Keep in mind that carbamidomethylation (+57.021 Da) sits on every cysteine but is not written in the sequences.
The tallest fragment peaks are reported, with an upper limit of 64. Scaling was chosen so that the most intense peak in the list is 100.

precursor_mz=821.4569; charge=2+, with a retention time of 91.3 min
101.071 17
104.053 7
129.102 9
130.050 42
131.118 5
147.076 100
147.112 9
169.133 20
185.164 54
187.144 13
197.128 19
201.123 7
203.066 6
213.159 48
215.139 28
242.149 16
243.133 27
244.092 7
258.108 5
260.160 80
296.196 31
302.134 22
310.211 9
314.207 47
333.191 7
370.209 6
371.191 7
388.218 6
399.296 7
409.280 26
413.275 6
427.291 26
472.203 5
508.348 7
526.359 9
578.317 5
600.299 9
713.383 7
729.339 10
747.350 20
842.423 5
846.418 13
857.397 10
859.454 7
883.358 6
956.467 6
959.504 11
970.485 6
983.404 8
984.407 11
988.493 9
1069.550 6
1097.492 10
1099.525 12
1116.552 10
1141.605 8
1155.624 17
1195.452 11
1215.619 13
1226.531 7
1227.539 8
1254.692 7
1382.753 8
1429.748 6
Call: LVTLVQEKN[Deamidated]DLQLQ (very strong, 99%)
Modifications: deamidation on N9 | Chemical formula: C72H124N18O25 | Calculated monoisotopic mass: 1640.8985 Da | Share of listed intensity explained: 73% | Organism: Homo sapiens
Annotation: imm(Q) = 101.07, y1-NH3 = 130.05, y1 = 147.08, a2 = 185.16, internal TL-CO = 187.14, internal TL-H2O = 197.13, internal VT = 201.12, b2 = 213.16, internal TL = 215.14, y2-H2O = 242.15, y2-NH3 = 243.13, internal QE = 258.11, y2 = 260.16, b3-H2O = 296.20, b3 = 314.21, y3-H2O = 370.21, y3-NH3 = 371.19, y3 = 388.22, a4 = 399.30, b4-H2O = 409.28, internal VTLV = 413.28, b4 = 427.29, internal N[Deamidated]DLQ = 472.20, b5-H2O = 508.35, b5 = 526.36, y7-NH3 = 842.42, y7 = 859.45, y8-H2O = 970.49, y8 = 988.49, y9-NH3 = 1099.53, y9 = 1116.55, b10 = 1141.61, y10 = 1215.62, b11 = 1254.69, b12 = 1382.75, y12 = 1429.75

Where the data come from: The sample is from Homo sapiens. Precursor fragmentation: HCD.